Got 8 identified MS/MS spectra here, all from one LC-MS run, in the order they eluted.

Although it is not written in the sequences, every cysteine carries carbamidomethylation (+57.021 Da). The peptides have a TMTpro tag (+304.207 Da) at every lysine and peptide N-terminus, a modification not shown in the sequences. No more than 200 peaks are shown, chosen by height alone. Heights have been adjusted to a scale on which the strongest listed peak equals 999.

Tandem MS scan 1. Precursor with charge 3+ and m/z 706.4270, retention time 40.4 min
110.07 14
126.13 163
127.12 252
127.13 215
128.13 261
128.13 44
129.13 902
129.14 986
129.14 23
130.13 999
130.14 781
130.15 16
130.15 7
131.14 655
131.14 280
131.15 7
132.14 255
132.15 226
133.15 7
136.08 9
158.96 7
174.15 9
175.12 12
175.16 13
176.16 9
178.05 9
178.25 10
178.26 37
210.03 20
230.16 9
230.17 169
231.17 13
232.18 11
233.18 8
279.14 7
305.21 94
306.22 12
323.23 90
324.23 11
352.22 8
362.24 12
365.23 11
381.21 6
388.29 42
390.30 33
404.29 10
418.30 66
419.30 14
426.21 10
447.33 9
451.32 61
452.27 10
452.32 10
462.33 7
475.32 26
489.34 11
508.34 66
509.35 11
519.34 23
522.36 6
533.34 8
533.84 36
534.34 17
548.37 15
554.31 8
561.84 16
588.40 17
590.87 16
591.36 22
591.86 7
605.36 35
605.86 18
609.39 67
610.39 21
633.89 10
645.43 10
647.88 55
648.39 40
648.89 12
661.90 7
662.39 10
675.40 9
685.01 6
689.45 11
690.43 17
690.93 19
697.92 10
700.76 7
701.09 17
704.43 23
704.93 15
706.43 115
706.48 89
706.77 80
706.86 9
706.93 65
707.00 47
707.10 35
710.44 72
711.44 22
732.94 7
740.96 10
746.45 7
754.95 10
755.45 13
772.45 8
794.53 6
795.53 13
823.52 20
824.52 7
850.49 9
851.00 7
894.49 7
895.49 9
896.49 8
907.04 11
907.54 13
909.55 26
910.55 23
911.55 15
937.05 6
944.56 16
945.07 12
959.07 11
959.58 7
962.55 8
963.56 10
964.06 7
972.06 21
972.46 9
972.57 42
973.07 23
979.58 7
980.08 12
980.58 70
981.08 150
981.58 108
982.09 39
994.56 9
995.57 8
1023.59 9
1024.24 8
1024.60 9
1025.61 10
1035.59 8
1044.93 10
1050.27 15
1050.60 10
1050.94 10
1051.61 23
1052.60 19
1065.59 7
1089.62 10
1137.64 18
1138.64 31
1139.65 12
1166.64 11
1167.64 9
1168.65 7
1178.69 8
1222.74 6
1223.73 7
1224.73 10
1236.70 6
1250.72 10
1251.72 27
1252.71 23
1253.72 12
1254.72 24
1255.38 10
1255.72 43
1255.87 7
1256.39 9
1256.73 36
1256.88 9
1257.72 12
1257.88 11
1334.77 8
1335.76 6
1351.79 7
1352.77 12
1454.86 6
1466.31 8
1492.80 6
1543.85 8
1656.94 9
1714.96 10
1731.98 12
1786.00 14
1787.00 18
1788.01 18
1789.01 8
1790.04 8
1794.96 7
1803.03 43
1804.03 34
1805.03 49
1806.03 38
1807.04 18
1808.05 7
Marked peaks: 451.32 [y1 +K], 508.34 [y2 +G], 609.39 [y3 +T], 710.44 [y4 +T], 823.52 [y5 +L], 1051.61 [y7 +NN], 1166.64 [y8 +D], 850.49 [y10++ +TK], 418.30 [b1 +L], 519.34 [b2 +T], 533.84 [b4++ +KD], 590.87 [b5++ +N], 647.88 [b6++ +N], 704.43 [b7++ +L], 754.95 [b8++ +T], 390.30 [a1], 700.76 [precursor-NH3+++], 706.43 [precursor+++], 305.21 [cleaved tag], 126.13 [tag reporter], 127.12 [tag reporter], 127.13 [tag reporter], 128.13 [tag reporter], 128.13 [tag reporter], 129.13 [tag reporter], 129.14 [tag reporter], 129.14 [tag reporter], 130.13 [tag reporter], 130.14 [tag reporter], 130.15 [tag reporter], 131.14 [tag reporter], 131.14 [tag reporter], 131.15 [tag reporter], 132.14 [tag reporter], 132.15 [tag reporter], 133.15 [tag reporter], 306.22 [cleaved tag iso1], 419.30 [b1 iso1], 452.32 [y1 iso1], 509.35 [y2 iso1], 534.34 [b4++ iso1], 591.36 [b5++ iso1], 591.86 [b5++ iso2], 610.39 [y3 iso1], 648.39 [b6++ iso1], 648.89 [b6++ iso2], 701.09 [precursor-NH3+++ iso1], 704.93 [b7++ iso1], 706.77 [precursor+++ iso1], 711.44 [y4 iso1], 755.45 [b8++ iso1], 824.52 [y5 iso1], 851.00 [y10++ iso1], 1167.64 [y8 iso1], 1168.65 [y8 iso2]
Putative peptide: LTKDNNLTTGK (confidence 90%)
Species: Mus musculus

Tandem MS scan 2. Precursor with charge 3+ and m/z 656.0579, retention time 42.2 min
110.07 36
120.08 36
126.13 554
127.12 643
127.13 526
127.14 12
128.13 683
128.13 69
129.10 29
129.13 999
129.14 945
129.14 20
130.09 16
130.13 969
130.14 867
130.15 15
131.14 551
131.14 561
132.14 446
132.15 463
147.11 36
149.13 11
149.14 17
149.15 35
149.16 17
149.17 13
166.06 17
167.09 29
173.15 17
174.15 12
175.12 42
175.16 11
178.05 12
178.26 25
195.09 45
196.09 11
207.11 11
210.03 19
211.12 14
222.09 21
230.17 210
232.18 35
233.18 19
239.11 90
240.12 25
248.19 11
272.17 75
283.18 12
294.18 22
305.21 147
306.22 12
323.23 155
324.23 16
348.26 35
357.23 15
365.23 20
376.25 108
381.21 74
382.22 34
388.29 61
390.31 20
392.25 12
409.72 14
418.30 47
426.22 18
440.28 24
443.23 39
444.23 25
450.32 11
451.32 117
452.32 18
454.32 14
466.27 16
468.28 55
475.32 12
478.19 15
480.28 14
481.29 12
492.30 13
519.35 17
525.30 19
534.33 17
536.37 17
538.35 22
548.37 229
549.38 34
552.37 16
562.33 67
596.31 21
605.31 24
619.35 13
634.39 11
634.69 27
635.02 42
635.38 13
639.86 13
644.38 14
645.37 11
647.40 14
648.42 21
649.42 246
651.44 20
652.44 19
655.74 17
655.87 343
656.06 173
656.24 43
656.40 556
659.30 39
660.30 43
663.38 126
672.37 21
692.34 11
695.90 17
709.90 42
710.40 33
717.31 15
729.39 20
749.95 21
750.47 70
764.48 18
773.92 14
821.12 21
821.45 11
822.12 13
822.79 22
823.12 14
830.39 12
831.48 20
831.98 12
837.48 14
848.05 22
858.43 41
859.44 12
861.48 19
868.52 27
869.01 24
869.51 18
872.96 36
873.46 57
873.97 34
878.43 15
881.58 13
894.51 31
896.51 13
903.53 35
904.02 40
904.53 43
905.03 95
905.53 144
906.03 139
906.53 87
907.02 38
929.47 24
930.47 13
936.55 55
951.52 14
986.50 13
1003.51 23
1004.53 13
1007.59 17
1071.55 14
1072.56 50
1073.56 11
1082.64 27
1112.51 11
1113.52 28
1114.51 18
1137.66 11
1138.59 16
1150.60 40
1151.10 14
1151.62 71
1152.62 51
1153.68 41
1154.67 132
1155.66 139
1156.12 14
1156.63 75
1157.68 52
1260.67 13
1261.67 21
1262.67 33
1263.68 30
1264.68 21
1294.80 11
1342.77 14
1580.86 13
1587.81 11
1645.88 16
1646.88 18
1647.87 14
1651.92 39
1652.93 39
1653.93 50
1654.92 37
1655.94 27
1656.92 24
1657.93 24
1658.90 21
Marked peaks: 451.32 [y1 +K], 548.37 [y2 +P], 519.35 [y4++ +GK], 1294.80 [y7 +GEA], 749.95 [y9++ +GF], 468.28 [b1 +Y], 525.30 [b2 +G], 672.37 [b3 +F], 729.39 [b4 +G], 858.43 [b5 +E], 929.47 [b6 +A], 986.50 [b7 +G], 709.90 [b8++ +K], 440.28 [a1], 644.38 [a3], 656.06 [precursor+++], 120.08 [immonium F], 305.21 [cleaved tag], 126.13 [tag reporter], 127.12 [tag reporter], 127.13 [tag reporter], 127.14 [tag reporter], 128.13 [tag reporter], 128.13 [tag reporter], 129.13 [tag reporter], 129.14 [tag reporter], 129.14 [tag reporter], 130.13 [tag reporter], 130.14 [tag reporter], 130.15 [tag reporter], 131.14 [tag reporter], 131.14 [tag reporter], 132.14 [tag reporter], 132.15 [tag reporter], 306.22 [cleaved tag iso1], 452.32 [y1 iso1], 549.38 [y2 iso1], 710.40 [b8++ iso1], 859.44 [b5 iso1], 930.47 [b6 iso1]
Putative peptide: YGFGEAGKPK (confidence 90%)
Species: Mus musculus

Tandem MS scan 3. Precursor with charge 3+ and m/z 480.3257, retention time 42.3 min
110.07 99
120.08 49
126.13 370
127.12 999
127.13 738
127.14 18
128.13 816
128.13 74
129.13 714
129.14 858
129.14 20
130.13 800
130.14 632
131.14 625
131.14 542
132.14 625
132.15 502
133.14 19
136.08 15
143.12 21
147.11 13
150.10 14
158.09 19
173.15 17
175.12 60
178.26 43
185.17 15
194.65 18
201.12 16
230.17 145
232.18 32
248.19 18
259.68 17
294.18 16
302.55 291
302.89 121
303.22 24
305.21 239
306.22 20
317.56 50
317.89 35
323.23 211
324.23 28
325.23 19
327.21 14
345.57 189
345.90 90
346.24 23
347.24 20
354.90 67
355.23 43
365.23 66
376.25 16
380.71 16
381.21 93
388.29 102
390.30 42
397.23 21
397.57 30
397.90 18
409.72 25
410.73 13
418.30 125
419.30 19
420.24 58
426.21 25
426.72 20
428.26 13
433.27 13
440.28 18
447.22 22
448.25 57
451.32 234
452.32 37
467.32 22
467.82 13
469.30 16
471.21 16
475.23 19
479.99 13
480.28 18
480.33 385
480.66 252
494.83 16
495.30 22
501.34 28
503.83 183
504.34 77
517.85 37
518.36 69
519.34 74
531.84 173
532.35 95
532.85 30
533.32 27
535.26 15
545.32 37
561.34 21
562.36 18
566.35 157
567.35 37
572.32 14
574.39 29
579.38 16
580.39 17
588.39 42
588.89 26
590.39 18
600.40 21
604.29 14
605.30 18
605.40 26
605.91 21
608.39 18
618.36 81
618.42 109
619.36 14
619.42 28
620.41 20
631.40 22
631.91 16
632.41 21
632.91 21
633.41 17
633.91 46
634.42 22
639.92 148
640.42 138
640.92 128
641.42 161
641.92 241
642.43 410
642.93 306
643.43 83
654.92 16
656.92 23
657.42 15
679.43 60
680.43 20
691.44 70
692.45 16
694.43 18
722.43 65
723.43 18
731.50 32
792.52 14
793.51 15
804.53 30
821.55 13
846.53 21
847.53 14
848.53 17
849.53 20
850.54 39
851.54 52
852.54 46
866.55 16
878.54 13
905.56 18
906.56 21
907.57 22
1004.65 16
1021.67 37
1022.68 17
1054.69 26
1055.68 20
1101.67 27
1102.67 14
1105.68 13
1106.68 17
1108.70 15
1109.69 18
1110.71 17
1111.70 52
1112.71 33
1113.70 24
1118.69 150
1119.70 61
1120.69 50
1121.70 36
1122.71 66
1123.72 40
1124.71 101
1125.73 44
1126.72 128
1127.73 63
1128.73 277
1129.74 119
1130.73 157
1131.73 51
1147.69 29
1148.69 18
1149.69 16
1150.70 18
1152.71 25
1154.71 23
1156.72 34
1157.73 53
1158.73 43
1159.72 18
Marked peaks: 451.32 [y1 +K], 821.55 [y4 +ITR], 1021.67 [y6 +TV], 418.30 [b1 +I], 519.34 [b2 +T], 618.42 [b3 +V], 731.50 [b4 +I], 494.83 [b6++ +TR], 691.44 [y3-NH3], 804.53 [y4-NH3], 1004.65 [y6-NH3], 501.34 [b2-H2O], 600.40 [b3-H2O], 390.30 [a1], 480.33 [precursor+++], 305.21 [cleaved tag], 126.13 [tag reporter], 127.12 [tag reporter], 127.13 [tag reporter], 127.14 [tag reporter], 128.13 [tag reporter], 128.13 [tag reporter], 129.13 [tag reporter], 129.14 [tag reporter], 129.14 [tag reporter], 130.13 [tag reporter], 130.14 [tag reporter], 131.14 [tag reporter], 131.14 [tag reporter], 132.14 [tag reporter], 132.15 [tag reporter], 133.14 [tag reporter], 306.22 [cleaved tag iso1], 419.30 [b1 iso1], 452.32 [y1 iso1], 480.66 [precursor+++ iso1], 619.42 [b3 iso1], 692.45 [y3-NH3 iso1], 1022.68 [y6 iso1]
Putative peptide: ITVITRK (confidence 90%)
Species: Mus musculus

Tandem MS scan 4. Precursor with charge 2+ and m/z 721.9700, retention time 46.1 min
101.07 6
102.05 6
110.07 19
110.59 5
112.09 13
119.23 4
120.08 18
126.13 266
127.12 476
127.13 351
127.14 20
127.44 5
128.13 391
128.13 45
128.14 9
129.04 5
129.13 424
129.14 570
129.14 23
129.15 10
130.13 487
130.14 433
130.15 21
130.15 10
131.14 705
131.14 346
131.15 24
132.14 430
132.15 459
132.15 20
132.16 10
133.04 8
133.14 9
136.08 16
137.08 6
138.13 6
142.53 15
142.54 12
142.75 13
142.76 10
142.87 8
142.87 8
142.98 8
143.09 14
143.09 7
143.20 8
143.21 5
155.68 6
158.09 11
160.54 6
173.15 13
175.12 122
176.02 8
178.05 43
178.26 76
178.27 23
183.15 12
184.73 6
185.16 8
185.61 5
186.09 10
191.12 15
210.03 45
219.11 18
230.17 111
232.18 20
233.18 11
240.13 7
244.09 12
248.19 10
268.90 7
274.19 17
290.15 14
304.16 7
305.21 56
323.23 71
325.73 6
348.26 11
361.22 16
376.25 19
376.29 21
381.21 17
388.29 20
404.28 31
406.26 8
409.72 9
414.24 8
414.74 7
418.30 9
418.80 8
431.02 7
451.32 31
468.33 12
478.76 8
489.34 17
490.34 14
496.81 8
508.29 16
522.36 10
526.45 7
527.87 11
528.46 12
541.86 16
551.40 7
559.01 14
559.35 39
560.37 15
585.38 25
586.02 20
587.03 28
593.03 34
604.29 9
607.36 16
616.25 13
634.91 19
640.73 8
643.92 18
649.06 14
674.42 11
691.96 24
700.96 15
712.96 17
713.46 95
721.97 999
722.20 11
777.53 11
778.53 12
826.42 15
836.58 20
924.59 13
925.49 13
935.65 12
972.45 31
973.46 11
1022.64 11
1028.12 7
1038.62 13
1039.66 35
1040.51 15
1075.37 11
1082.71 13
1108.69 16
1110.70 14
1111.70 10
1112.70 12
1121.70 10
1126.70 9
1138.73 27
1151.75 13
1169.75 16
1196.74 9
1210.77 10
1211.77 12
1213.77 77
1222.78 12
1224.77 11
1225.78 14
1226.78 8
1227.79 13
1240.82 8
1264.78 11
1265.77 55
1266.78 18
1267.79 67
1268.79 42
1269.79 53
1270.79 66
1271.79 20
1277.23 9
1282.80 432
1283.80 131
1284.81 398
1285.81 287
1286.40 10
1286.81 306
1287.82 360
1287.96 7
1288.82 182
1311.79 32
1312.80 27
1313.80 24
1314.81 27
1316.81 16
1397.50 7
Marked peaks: 175.12 [y1 +R], 274.19 [y2 +V], 361.22 [y3 +S], 508.29 [y4 +F], 607.36 [y5 +V], 1039.66 [y6 +K], 404.28 [b1 +V], 836.58 [b2 +K], 935.65 [b3 +V], 1082.71 [b4 +F], 541.86 [b4++], 1169.75 [b5 +S], 585.38 [b5++], 634.91 [b6++ +V], 158.09 [y1-NH3], 1022.64 [y6-NH3], 1151.75 [b5-H2O], 376.29 [a1], 712.96 [precursor-H2O++], 713.46 [precursor-NH3++], 721.97 [precursor++], 112.09 [immonium R-NH3], 120.08 [immonium F], 305.21 [cleaved tag], 126.13 [tag reporter], 127.12 [tag reporter], 127.13 [tag reporter], 127.14 [tag reporter], 128.13 [tag reporter], 128.13 [tag reporter], 128.14 [tag reporter], 129.13 [tag reporter], 129.14 [tag reporter], 129.14 [tag reporter], 129.15 [tag reporter], 130.13 [tag reporter], 130.14 [tag reporter], 130.15 [tag reporter], 131.14 [tag reporter], 131.14 [tag reporter], 131.15 [tag reporter], 132.14 [tag reporter], 132.15 [tag reporter], 132.15 [tag reporter], 133.14 [tag reporter]
Putative peptide: VKVFSVR (confidence 90%)
Species: Mus musculus

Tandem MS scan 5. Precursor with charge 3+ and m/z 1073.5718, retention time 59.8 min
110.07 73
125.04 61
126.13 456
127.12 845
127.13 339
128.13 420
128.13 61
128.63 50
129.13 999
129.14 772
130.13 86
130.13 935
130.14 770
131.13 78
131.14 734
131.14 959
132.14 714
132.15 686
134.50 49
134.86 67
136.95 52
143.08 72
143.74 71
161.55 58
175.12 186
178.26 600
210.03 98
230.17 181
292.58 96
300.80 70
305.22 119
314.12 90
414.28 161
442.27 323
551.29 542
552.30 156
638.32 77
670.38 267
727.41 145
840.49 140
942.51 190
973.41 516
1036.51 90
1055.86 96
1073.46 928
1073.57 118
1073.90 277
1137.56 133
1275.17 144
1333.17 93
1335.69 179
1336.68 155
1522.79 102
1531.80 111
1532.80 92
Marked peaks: 175.12 [y1 +R], 551.29 [y5], 1036.51 [y9], 1137.56 [y10 +T], 1335.69 [y12 +VV], 1275.17 [y20++], 442.27 [b1 +H], 670.38 [b3 +LD], 727.41 [b4 +G], 840.49 [b5 +I], 942.51 [b11++], 1522.79 [b22++], 414.28 [a1], 1073.57 [precursor+++], 143.08 [internal AA], 110.07 [immonium H], 305.22 [cleaved tag], 126.13 [tag reporter], 127.12 [tag reporter], 127.13 [tag reporter], 128.13 [tag reporter], 128.13 [tag reporter], 129.13 [tag reporter], 129.14 [tag reporter], 130.13 [tag reporter], 130.13 [tag reporter], 130.14 [tag reporter], 131.13 [tag reporter], 131.14 [tag reporter], 131.14 [tag reporter], 132.14 [tag reporter], 132.15 [tag reporter], 552.30 [y5 iso1], 1073.90 [precursor+++ iso1]
Putative peptide: HLDGIEHTKEDVVTEQIDFSAAR (confidence 90%)
Species: Mus musculus

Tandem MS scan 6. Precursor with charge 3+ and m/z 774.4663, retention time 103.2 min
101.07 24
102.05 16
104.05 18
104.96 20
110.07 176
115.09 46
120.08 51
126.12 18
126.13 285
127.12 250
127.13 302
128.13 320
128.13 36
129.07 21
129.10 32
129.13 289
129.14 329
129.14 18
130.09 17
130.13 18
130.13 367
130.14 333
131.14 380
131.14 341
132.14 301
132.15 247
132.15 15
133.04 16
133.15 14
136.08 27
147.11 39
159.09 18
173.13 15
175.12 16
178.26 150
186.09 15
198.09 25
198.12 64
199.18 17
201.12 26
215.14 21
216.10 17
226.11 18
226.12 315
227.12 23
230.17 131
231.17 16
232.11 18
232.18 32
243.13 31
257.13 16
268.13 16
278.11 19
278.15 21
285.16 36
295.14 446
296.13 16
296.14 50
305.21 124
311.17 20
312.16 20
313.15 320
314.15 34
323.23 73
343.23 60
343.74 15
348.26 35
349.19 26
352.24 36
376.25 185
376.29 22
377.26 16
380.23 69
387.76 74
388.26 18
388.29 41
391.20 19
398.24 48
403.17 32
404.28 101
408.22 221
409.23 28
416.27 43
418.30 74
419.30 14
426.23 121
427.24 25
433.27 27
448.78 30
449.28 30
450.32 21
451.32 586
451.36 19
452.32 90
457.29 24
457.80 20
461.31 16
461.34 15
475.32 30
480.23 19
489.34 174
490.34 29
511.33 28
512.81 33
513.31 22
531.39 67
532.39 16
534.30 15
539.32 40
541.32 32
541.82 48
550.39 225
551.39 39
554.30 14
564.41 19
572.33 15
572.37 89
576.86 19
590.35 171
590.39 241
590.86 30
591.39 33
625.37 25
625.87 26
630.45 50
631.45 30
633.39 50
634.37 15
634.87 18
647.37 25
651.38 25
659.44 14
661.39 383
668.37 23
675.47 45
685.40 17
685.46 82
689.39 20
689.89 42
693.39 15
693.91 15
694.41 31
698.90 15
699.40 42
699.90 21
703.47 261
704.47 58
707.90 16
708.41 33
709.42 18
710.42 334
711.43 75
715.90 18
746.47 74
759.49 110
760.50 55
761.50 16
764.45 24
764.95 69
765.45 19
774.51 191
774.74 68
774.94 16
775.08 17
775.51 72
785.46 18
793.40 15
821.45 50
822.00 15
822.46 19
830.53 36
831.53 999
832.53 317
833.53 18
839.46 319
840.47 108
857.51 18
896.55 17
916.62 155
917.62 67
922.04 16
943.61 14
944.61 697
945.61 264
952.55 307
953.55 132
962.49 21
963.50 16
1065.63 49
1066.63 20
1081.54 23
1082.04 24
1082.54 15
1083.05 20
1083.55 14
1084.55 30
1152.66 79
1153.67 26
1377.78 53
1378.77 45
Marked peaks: 451.32 [y1 +K], 550.39 [y2 +V], 710.42 [y3 +C], 839.46 [y4 +E], 952.55 [y5 +I], 1065.63 [y6 +I], 1152.66 [y7 +S], 1377.78 [y9 +PQ], 689.39 [y9++], 376.25 [b1 +A], 489.34 [b2 +I], 590.39 [b3 +T], 703.47 [b4 +I], 831.53 [b6 +AG], 944.61 [b7 +I], 693.39 [y3-NH3], 821.45 [y4-H2O], 572.37 [b3-H2O], 685.46 [b4-H2O], 348.26 [a1], 461.34 [a2], 675.47 [a4], 916.62 [a7], 129.07 [internal AG], 173.13 [internal SI-CO], 198.09 [internal QS-H2O], 198.12 [internal PQ-CO], 201.12 [internal SI], 215.14 [internal IT], 216.10 [internal QS], 226.12 [internal PQ], 243.13 [internal IE], 295.14 [internal PQS-H2O], 313.15 [internal PQS], 403.17 [internal IEC], 426.23 [internal IPQS], 539.32 [internal PQSII], 668.37 [internal PQSIIE], 101.07 [immonium Q], 102.05 [immonium E], 133.04 [immonium C(cam)], 305.21 [cleaved tag], 126.12 [tag reporter], 126.13 [tag reporter], 127.12 [tag reporter], 127.13 [tag reporter], 128.13 [tag reporter], 128.13 [tag reporter], 129.13 [tag reporter], 129.14 [tag reporter], 129.14 [tag reporter], 130.13 [tag reporter], 130.13 [tag reporter], 130.14 [tag reporter], 131.14 [tag reporter], 131.14 [tag reporter], 132.14 [tag reporter], 132.15 [tag reporter], 132.15 [tag reporter], 133.15 [tag reporter], 227.12 [internal PQ iso1], 296.14 [internal PQS-H2O iso1], 314.15 [internal PQS iso1], 377.26 [b1 iso1], 427.24 [internal IPQS iso1], 452.32 [y1 iso1], 490.34 [b2 iso1], 551.39 [y2 iso1], 591.39 [b3 iso1], 704.47 [b4 iso1], 711.43 [y3 iso1], 822.46 [y4-H2O iso1], 832.53 [b6 iso1], 833.53 [b6 iso2], 840.47 [y4 iso1], 917.62 [a7 iso1], 945.61 [b7 iso1], 953.55 [y5 iso1], 1066.63 [y6 iso1], 1153.67 [y7 iso1], 1378.77 [y9 iso1]
Putative peptide: AITIAGIPQSIIECVK (confidence 99%)
Species: Mus musculus

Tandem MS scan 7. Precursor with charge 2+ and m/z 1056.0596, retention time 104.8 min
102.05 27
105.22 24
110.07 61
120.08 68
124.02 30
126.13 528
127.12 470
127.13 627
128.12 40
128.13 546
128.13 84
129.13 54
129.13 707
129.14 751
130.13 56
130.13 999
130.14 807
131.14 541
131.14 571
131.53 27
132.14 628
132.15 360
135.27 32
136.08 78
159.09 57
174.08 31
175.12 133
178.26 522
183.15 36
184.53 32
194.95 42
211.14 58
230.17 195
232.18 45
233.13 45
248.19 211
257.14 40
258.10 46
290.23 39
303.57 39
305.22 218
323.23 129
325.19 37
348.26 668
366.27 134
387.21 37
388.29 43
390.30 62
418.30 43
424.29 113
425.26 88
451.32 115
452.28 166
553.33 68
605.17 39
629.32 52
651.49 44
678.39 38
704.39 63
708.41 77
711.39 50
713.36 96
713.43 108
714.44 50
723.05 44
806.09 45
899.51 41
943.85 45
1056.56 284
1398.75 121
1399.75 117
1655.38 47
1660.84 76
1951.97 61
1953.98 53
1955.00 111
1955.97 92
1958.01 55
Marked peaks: 175.12 [y1 +R], 713.43 [y6], 899.51 [y7 +W], 1398.75 [y12], 452.28 [b1 +F], 553.33 [b2 +T], 713.36 [b3 +C], 424.29 [a1], 120.08 [immonium F], 159.09 [immonium W], 305.22 [cleaved tag], 126.13 [tag reporter], 127.12 [tag reporter], 127.13 [tag reporter], 128.12 [tag reporter], 128.13 [tag reporter], 128.13 [tag reporter], 129.13 [tag reporter], 129.13 [tag reporter], 129.14 [tag reporter], 130.13 [tag reporter], 130.13 [tag reporter], 130.14 [tag reporter], 131.14 [tag reporter], 131.14 [tag reporter], 132.14 [tag reporter], 132.15 [tag reporter], 714.44 [y6 iso1], 1399.75 [y12 iso1]
Putative peptide: FTCPLTGMWPINTLR (confidence 90%)

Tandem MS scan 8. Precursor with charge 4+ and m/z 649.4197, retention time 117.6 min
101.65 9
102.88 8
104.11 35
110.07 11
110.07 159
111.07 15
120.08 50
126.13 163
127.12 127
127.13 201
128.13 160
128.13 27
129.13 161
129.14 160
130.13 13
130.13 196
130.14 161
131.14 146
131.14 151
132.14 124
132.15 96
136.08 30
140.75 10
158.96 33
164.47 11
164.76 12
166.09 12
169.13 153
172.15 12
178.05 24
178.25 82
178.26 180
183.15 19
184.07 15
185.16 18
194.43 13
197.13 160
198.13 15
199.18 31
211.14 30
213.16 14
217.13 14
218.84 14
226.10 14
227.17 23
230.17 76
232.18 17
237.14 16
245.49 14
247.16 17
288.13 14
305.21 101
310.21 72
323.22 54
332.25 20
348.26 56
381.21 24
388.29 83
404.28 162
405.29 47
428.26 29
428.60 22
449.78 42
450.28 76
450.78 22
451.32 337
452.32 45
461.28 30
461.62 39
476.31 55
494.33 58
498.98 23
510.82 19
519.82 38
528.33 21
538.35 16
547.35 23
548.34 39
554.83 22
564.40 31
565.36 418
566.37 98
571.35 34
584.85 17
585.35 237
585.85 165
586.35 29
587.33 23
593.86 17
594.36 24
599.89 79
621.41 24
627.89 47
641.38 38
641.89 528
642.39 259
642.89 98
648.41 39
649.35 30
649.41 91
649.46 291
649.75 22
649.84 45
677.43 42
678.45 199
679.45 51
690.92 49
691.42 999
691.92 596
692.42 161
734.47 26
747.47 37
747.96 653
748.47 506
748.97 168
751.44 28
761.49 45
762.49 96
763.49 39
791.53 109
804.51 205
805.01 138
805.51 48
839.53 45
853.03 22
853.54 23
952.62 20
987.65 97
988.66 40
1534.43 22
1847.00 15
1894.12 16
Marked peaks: 451.32 [y1 +K], 565.36 [y2 +N], 678.45 [y3 +L], 791.53 [y4 +L], 987.65 [y6 +PV], 494.33 [y6++], 404.28 [b1 +V], 476.31 [b3++ +KD], 519.82 [b4++ +S], 585.35 [b5++ +M], 641.89 [b6++ +L], 691.42 [b7++ +V], 747.96 [b8++ +L], 804.51 [b9++ +L], 853.03 [b10++ +P], 547.35 [y2-H2O], 548.34 [y2-NH3], 510.82 [b4-H2O++], 169.13 [internal PV-CO], 183.15 [internal LP-CO], 185.16 [internal LV-CO], 197.13 [internal PV], 199.18 [internal LL-CO], 211.14 [internal LP], 213.16 [internal LV], 227.17 [internal LL], 310.21 [internal LPV], 305.21 [cleaved tag], 126.13 [tag reporter], 127.12 [tag reporter], 127.13 [tag reporter], 128.13 [tag reporter], 128.13 [tag reporter], 129.13 [tag reporter], 129.14 [tag reporter], 130.13 [tag reporter], 130.13 [tag reporter], 130.14 [tag reporter], 131.14 [tag reporter], 131.14 [tag reporter], 132.14 [tag reporter], 132.15 [tag reporter], 198.13 [internal PV iso1], 405.29 [b1 iso1], 452.32 [y1 iso1], 566.37 [y2 iso1], 585.85 [b5++ iso1], 586.35 [b5++ iso2], 642.39 [b6++ iso1], 642.89 [b6++ iso2], 679.45 [y3 iso1], 691.92 [b7++ iso1], 692.42 [b7++ iso2], 748.47 [b8++ iso1], 748.97 [b8++ iso2], 805.01 [b9++ iso1], 805.51 [b9++ iso2], 853.54 [b10++ iso1], 988.66 [y6 iso1]
Putative peptide: VKDSMLVLLPVLLNK (confidence 99%)
Species: Mus musculus

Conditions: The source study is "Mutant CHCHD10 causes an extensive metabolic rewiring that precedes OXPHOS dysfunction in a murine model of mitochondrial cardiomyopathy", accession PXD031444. Sample species: Mus musculus. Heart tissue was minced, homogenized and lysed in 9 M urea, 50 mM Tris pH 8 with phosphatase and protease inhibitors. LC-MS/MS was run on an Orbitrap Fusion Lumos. Recorded for this sample: material: heart. Protease for the digest: trypsin. Acquisition: HCD on Orbitrap Fusion Lumos.